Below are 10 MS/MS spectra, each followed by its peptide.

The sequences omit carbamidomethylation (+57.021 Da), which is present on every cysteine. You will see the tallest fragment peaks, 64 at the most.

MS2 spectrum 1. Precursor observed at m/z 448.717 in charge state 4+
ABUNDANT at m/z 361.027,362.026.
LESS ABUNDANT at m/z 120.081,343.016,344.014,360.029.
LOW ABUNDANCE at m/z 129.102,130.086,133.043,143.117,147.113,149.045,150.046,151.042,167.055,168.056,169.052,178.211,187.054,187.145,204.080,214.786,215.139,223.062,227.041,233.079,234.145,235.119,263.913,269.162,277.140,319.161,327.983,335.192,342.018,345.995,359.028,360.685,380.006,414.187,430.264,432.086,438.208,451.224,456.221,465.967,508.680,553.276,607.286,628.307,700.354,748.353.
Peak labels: 147.113 is y1 +K, 319.161 is y3 +GD, 456.221 is y4 +H, 553.276 is y5 +P, 277.140 is y5^2+, 700.354 is y6 +F, 129.102 is y1-18, 130.086 is y1-17, 438.208 is y4-18, 133.043 is a1, 204.080 is a2, 120.081 is immonium F
Candidate peptides:
1. CALDRDFTLFPHGDK (fairly high, 90%)
Molecular formula: C79H118N22O24S; Bond coverage: 5 of 14; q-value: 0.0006; Protein: Multidrug resistance-associated protein 4-like (LOC113493562, A0A7E5VGG8); Position in protein: 580-594; Order not shown by the fragments: C1-L9, G13-D14

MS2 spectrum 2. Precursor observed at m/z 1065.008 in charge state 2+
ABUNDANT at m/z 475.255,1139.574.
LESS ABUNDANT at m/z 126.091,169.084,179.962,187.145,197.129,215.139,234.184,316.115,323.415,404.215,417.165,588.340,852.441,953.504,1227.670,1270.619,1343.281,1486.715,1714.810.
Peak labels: 404.215 is y3 +QEK, 475.255 is y4 +A, 588.340 is y5 +I, 852.441 is y7 +TY, 953.504 is y8 +T, 1139.574 is y9 +W, 1270.619 is y10 +M, 1486.715 is y12 +DT, 1714.810 is y14 +DL, 215.139 is b2 +LT, 197.129 is b2-18, 187.145 is a2, 316.115 is int. AED, 417.165 is int. TAED
Candidate peptides:
1. LTAEDLDTMWTTYIAQEK (high, 99%)
Molecular formula: C94H145N21O33S; Bond coverage: 10 of 17; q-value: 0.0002; Protein: Aspartic and glutamic acid-rich protein-like isoform X1 (LOC113499511, A0A7E5W6F6); Position in protein: 751-768; Order not shown by the fragments: L1-T2, A3-E4, D5-L6, D7-T8, T12-Y13, Q16-K18

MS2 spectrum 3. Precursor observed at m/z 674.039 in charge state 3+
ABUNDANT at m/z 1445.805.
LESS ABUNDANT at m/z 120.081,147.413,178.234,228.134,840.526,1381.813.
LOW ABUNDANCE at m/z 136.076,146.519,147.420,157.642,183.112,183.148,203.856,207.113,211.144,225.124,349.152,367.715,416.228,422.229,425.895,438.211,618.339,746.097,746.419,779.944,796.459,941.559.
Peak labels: 840.526 is y7, 941.559 is y8 +T, 618.339 is y10^2+ +FM[Oxidation], 1445.805 is y12 +PL, 779.944 is y13^2+ +L, 228.134 is b2 +IN, 183.148 is int. LP-28, 211.144 is int. LP, 349.152 is int. NSF, 120.081 is immonium F
Candidate peptides:
1. INSFLPLFM[Oxidation]TPVRPLMK (fairly high, 90%)
Molecular formula: C95H154N22O22S2; Bond coverage: 6 of 16; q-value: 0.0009; Protein: Nucleolar protein 6 (LOC113493779, A0A7E5VH03); Position in protein: 432-448; Order not shown by the fragments: I1-N2, S3-F4, P6-L7, F8-M9, P11-K17

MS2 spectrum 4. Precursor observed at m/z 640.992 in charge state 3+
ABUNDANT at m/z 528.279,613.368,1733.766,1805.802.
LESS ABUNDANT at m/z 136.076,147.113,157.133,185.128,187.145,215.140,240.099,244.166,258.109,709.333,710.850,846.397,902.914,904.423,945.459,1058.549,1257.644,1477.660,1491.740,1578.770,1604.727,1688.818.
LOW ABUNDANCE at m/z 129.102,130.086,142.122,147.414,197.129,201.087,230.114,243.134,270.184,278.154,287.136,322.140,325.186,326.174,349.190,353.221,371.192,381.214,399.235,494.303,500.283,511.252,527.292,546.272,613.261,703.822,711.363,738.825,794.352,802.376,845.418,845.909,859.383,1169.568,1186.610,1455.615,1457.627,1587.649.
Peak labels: 147.113 is y1 +K, 244.166 is y2 +P, 546.272 is y5 +GMN, 709.333 is y6 +Y, 846.397 is y7 +H, 945.459 is y8 +V, 1058.549 is y9 +I, 1186.610 is y10 +Q, 1257.644 is y11 +A, 710.850 is y12^2+ +Y, 1491.740 is y13 +A, 1578.770 is y14 +S, 215.140 is b2 +IT, 129.102 is y1-18, 130.086 is y1-17, 1169.568 is y10-17, 1688.818 is y15-18, 197.129 is b2-18, 325.186 is b3-18, 326.174 is b3-17, 845.418 is b8-18, 187.145 is a2, 287.136 is int. QSA, 322.140 is int. SAY, 136.076 is immonium Y
Candidate peptides:
1. ITQSAYAQIVHYGMNPK (high, 99%)
Molecular formula: C86H133N23O25S; Bond coverage: 13 of 16; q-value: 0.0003; Order not shown by the fragments: I1-T2, G13-N15

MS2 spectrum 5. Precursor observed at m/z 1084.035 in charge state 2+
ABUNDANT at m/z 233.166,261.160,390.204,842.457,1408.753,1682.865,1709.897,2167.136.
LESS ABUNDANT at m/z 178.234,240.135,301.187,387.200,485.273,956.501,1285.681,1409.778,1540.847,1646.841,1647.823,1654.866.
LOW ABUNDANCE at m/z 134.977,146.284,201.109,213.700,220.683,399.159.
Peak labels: 842.457 is y8, 956.501 is y9 +N, 1285.681 is y12 +TEV, 1646.841 is y15 +PTY, 261.160 is b2 +FI, 390.204 is b3 +E, 233.166 is a2
Candidate peptides:
1. FIEMPTYTEVNPGEDALLK (fairly high, 90%)
Molecular formula: C98H151N21O32S; Bond coverage: 6 of 18; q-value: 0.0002; Order not shown by the fragments: F1-I2, P5-Y7, T8-V10, P12-K19

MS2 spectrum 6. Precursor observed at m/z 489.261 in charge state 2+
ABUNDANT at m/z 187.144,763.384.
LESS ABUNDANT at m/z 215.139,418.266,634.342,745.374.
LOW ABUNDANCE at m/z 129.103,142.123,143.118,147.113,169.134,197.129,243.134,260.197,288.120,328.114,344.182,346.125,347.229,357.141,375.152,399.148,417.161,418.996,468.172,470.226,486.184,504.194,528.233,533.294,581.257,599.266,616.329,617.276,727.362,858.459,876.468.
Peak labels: 147.113 is y1 +K, 260.197 is y2 +L, 347.229 is y3 +S, 418.266 is y4 +A, 533.294 is y5 +D, 634.342 is y6 +T, 763.384 is y7 +E, 876.468 is y8 +L, 215.139 is b2 +TL, 344.182 is b3 +E, 129.103 is y1-18, 616.329 is y6-18, 745.374 is y7-18, 858.459 is y8-18, 197.129 is b2-18, 187.144 is a2, 243.134 is int. LE, 288.120 is int. TDA, 328.114 is int. ETD-18, 346.125 is int. ETD, 375.152 is int. TDAS, 417.161 is int. ETDA
Candidate peptides:
1. TLETDASLK (high, 99%)
Molecular formula: C41H72N10O17; Bond coverage: 8 of 8; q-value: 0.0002; Protein: Nuclear autoantigenic sperm protein (LOC113494711, A0A7E5VL75); Position in protein: 285-293; Order not shown by the fragments: none

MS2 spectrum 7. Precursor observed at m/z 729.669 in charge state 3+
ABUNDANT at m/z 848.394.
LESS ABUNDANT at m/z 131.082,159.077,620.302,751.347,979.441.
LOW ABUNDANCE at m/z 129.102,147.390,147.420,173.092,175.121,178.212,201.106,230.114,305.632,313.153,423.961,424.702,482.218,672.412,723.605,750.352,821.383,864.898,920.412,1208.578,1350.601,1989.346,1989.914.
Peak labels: 175.121 is y1 +R, 620.302 is y6, 751.347 is y7 +M, 848.394 is y8 +P, 424.702 is y8^2+, 979.441 is y9 +M, 1350.601 is y13, 821.383 is y16^2+ +PGH, 864.898 is y17^2+ +S, 159.077 is b2 +SA, 230.114 is b3 +A, 1208.578 is b13, 920.412 is y18-17^2+, 313.153 is b4-18, 482.218 is b11-18^2+, 131.082 is a2, 173.092 is int. AT
Candidate peptides:
1. SAATQSPGHGSVQMPMSAEASR (fairly high, 90%)
Molecular formula: C87H143N29O33S2; Bond coverage: 10 of 21; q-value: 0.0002; Order not shown by the fragments: S1-A2, T4-Q5, P7-H9, G10-Q13, S17-S21

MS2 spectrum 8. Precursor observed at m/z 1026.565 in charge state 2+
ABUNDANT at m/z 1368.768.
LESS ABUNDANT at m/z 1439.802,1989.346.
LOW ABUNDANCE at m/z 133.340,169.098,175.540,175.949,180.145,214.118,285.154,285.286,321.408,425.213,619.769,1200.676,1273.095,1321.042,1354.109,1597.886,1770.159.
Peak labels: 1200.676 is y12, 1368.768 is y14 +PA, 1439.802 is y15 +A, 1597.886 is y17 +SA, 214.118 is b3 +AAA, 285.154 is b4 +A, 169.098 is int. AP
Candidate peptides:
1. AAAAAVSAAPAPALAPLAATYGR (fairly high, 90%)
Molecular formula: C92H150N26O27; Bond coverage: 6 of 22; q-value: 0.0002; Protein: RNA binding protein fox-1 homolog 1-like isoform X5 (LOC118266813, A0A9R0E6B5); Position in protein: 395-417; Order not shown by the fragments: A5-V6, S7-A8, P10-A11, P12-R23

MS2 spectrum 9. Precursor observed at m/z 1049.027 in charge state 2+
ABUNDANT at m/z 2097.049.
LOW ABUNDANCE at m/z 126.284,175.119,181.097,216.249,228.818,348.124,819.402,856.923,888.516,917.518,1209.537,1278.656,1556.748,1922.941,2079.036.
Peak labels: 175.119 is y1 +R, 888.516 is y8, 1278.656 is y12, 1556.748 is y14 +YD, 856.923 is y15^2+ +R, 819.402 is b7, 1209.537 is b11, 1922.941 is b18, 2097.049 is precursor
Candidate peptides:
1. LVGDRYDSSTDLVTITADR (fairly high, 90%)
Molecular formula: C88H145N25O34; Bond coverage: 5 of 18; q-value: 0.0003; Protein: 28S ribosomal protein S35, mitochondrial (LOC113508990, A0A7E5X5V2); Position in protein: 205-223; Order not shown by the fragments: L1-D4, Y6-D7, S8-D11, L12-D18

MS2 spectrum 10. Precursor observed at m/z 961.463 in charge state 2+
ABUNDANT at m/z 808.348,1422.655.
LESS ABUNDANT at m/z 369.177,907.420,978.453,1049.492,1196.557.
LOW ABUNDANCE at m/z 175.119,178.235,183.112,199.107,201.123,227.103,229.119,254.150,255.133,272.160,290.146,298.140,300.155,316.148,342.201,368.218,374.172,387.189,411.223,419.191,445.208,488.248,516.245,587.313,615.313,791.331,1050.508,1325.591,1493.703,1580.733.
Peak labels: 175.119 is y1 +R, 290.146 is y2 +D, 419.191 is y3 +E, 808.348 is y6 +PYE, 907.420 is y7 +V, 978.453 is y8 +A, 1049.492 is y9 +A, 1196.557 is y10 +F, 1325.591 is y11 +E, 1422.655 is y12 +P, 1493.703 is y13 +A, 1580.733 is y14 +S, 229.119 is b2 +LD, 342.201 is b3 +L, 791.331 is y6-17, 516.245 is y9-18^2+, 411.223 is b4-18, 201.123 is a2, 199.107 is int. PE-28, 227.103 is int. PE, 254.150 is int. LSA-18, 272.160 is int. LSA, 298.140 is int. APE, 316.148 is int. DLS, 374.172 is int. PEF, 387.189 is int. DLSA, 445.208 is int. APEF, 615.313 is int. PEFAAV
Candidate peptides:
1. LDLSAPEFAAVPYEEDR (high, 99%)
Molecular formula: C86H128N20O30; Bond coverage: 13 of 16; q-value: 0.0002; Protein: Pre-mRNA-processing factor 40 homolog A isoform X1 (LOC113497376, A0A7E5VX70); Position in protein: 643-659; Order not shown by the fragments: L1-D2, P12-E14

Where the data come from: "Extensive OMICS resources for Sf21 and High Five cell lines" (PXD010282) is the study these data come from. The study's record names Spodoptera frugiperda and Trichoplusia ni. The enzyme used for digestion was trypsin. Charge deconvolution was applied to those fragments whose charge was readable.